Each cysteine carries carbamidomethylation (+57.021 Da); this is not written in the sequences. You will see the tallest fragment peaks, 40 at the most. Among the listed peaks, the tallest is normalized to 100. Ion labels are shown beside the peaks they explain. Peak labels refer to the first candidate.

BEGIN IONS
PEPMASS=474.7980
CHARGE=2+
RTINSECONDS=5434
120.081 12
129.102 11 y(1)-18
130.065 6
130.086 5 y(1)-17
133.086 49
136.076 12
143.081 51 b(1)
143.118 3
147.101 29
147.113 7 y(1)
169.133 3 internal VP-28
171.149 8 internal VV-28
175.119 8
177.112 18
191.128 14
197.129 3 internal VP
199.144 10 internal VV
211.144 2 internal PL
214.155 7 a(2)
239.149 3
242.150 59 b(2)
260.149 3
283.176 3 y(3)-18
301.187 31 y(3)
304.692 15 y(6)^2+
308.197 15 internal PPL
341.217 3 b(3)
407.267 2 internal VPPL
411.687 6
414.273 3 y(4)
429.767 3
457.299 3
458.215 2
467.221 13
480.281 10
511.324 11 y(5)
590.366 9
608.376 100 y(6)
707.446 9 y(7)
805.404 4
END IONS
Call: [+43.0058]-VVVPPLPGK
P(correct): 85%
Modifications: carbamylation on the N-terminus
Bond coverage: 7 of 8
Precursor neutral mass: 947.581 Da
Residues whose order the peaks leave open: P7-G8

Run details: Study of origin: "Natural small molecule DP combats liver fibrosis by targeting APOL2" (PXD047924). Derived from Homo sapiens. Sample conditions: strain: LX-2; material: hepatic stellate cells (live-cell labeling); comparison: 10 µM DP-PT probe versus no-probe control. The peptides come from proteins digested with trypsin. Fragmentation: HCD; instrument: Q Exactive.